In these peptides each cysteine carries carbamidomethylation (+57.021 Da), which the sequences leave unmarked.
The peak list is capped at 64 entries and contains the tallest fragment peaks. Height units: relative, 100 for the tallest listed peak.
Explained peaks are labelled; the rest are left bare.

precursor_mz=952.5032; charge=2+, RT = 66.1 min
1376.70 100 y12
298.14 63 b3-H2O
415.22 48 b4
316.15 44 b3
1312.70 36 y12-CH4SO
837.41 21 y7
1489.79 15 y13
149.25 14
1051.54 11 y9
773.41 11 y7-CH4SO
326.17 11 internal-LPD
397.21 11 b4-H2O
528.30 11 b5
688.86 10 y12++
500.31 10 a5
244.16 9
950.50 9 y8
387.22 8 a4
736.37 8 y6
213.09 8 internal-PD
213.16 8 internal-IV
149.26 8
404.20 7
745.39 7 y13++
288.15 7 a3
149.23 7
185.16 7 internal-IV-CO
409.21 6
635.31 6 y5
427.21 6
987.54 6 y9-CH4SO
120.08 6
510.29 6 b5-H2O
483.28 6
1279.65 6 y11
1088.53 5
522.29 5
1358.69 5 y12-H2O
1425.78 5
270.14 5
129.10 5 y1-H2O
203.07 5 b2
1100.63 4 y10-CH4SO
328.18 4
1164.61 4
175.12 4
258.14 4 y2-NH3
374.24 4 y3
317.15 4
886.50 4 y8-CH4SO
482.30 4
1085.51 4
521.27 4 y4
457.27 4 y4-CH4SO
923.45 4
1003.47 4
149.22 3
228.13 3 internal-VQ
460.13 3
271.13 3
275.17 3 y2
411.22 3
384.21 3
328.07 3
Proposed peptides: {"DSIVLPDLTITTNM[Oxidation]VQK": 0.99}
Mods: oxidation on M14 | Chemical formula: C82H142N20O29S | Theoretical neutral mass: 1902.9972 Da | Precursor error: -2.8 ppm | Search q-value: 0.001 | From protein: Methanogen extracellular protein (TIGR04279 family) (MMP0369, Q6M0A2) | Protein positions: 351-367 | Measured neutral mass: 1902.992 Da | Cleavage: one end was not made by the enzyme | Residues whose order the peaks leave open: D1-S2, D7-L8, Q16-K17

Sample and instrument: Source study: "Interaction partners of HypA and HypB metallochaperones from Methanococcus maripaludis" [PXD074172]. Organism of origin: Methanococcus maripaludis. Experimental condition: material: Strep-Tactin affinity-purified protein complexes. For digestion, trypsin was used. Instrument used: Orbitrap Fusion Lumos.